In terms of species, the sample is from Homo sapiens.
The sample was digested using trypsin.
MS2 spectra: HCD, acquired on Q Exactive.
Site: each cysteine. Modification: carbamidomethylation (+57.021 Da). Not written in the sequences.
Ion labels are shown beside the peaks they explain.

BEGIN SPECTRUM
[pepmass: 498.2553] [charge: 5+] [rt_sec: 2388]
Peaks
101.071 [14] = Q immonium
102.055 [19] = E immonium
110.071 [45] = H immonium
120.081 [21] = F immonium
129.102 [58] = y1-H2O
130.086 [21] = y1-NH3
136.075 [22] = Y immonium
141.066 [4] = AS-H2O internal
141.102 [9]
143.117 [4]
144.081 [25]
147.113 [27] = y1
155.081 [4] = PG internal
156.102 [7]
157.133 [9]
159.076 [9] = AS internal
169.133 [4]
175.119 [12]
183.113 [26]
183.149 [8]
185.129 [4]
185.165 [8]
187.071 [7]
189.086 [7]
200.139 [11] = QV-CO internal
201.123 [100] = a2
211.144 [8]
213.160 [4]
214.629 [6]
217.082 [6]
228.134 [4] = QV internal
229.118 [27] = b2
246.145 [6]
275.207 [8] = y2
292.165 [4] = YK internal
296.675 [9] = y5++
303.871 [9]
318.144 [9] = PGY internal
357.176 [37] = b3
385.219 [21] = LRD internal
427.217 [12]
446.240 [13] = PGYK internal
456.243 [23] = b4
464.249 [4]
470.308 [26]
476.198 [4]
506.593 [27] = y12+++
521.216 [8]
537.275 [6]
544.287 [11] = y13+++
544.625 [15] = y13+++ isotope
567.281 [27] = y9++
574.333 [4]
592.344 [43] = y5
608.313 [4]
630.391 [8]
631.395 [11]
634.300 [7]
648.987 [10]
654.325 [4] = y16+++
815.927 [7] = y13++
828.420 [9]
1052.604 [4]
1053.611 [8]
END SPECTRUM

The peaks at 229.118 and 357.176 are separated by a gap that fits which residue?
The residue matching the gap of 128.058 is glutamine (Q), residue mass 128.059.

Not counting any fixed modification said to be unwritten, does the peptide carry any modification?
No, there is none to report.

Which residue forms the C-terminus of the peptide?
Lysine [K].

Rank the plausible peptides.
DIQVASNEILRDPCFHPGYKK
Conf.: near certain

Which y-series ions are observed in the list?
y1, y2, y5, y9, y12, y13 and y16.

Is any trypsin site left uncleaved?
The number of missed sites is 2: after R11 and K20.

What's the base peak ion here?
At m/z 201.123 the ion is a2, which denotes the first 2 residues (DI), charge 1+, minus CO.

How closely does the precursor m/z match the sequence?
The error is +1.0 ppm, given a calculated m/z of 498.2548.